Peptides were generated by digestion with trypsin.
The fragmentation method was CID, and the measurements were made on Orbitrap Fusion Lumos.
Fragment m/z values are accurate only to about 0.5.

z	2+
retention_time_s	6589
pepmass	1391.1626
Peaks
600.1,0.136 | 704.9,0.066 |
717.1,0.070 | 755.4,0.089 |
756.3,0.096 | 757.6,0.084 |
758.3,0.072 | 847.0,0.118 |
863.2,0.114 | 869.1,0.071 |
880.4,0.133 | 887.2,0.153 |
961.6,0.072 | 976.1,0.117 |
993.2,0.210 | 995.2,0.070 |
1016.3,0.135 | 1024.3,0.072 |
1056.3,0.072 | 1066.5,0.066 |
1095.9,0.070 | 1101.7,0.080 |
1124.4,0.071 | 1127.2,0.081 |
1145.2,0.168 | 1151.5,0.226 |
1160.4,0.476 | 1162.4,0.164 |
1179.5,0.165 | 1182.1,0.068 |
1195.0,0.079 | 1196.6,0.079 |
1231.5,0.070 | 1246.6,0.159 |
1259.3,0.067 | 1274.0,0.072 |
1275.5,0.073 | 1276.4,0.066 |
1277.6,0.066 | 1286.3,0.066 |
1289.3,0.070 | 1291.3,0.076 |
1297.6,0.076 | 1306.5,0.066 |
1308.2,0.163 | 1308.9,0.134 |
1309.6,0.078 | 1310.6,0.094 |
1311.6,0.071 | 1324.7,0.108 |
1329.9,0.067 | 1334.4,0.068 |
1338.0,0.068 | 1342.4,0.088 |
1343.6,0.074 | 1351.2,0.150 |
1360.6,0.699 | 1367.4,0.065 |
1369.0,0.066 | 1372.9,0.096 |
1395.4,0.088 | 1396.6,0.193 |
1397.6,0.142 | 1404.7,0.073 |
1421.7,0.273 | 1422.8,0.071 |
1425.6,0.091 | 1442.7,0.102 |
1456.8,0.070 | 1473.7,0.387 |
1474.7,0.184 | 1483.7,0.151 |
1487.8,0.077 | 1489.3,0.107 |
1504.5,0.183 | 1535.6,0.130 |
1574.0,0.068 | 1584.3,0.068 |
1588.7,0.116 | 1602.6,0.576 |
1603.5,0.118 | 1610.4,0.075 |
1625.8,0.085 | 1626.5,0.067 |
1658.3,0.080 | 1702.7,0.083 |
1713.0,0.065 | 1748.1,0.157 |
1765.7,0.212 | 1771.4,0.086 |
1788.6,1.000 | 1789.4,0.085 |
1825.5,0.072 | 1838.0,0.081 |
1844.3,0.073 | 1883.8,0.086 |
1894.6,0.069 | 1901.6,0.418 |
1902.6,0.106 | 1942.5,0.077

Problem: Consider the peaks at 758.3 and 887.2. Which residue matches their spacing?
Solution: The step is 128.9; glutamate (E) has residue mass 129.0 and matches it.

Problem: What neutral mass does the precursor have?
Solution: The value is 2780.311 Da, the product of (m/z − 1.00728) and 2.

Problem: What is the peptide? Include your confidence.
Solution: {"AYNIPSAYIWEINTEEEGTPDQIK": "99%"}

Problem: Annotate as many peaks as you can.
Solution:
- y5, 600.1
- b7, 717.1
- y7, 758.3
- b8-NH3, 863.2
- b8, 880.4
- y8, 887.2
- b9-NH3, 976.1
- b9, 993.2
- y9, 1016.3
- y10, 1145.2
- a10 or y20-H2O²⁺, 1151.5
- y20²⁺, 1160.4
- b10-NH3, 1162.4
- b10, 1179.5
- y11, 1246.6
- y22²⁺, 1274.0
- b11-NH3, 1291.3
- y12-H2O, 1342.4
- y12-H2O M+1, 1343.6
- y12, 1360.6
- b12, 1421.7
- b12 M+1, 1422.8
- y13, 1473.7
- y13 M+1, 1474.7
- b13, 1535.6
- y14, 1602.6
- y14 M+1, 1603.5
- b15, 1765.7
- y15, 1788.6
- y15 M+1, 1789.4
- y16-H2O, 1883.8
- b16, 1894.6
- y16, 1901.6
- y16 M+1, 1902.6